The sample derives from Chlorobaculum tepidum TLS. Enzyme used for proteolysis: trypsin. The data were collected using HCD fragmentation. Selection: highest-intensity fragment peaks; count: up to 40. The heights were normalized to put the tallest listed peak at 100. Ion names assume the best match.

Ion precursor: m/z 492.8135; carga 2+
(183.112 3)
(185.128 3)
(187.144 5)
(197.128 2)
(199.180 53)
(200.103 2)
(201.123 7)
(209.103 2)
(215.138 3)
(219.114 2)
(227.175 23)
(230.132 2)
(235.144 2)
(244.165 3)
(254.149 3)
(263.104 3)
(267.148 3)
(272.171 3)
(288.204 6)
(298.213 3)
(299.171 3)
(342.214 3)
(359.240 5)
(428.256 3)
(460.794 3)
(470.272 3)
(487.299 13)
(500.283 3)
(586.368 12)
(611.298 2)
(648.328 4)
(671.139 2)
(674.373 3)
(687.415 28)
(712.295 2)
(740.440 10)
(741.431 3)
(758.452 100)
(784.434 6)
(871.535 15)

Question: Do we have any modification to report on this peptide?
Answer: No modification to report.

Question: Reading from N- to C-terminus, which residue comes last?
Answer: Arginine [R].

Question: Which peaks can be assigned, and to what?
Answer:
ion	m/z
y2 +IR	288.204
y3 +A	359.240
y4 +Q	487.299
y5 +V	586.368
y6 +T	687.415
y7 +A	758.452
y8 +L	871.535
b2 +LL	227.175
b3 +A	298.213
y3-NH3	342.214
y4-NH3	470.272
y7-H2O	740.440
y7-NH3	741.431
a2	199.180
int(TV-H2O)	183.112
int(LA)	185.128
int(QA)	200.103
int(TV)	201.123
int(VQA)	299.171

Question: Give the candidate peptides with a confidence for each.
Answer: LLATVQAIR (99%)

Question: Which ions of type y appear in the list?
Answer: y2, y3, y4, y5, y6, y7 and y8.

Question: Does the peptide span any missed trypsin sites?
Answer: Count: 0.

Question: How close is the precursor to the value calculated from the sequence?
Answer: m/z calculated: 492.8137. Resulting error: -0.3 ppm.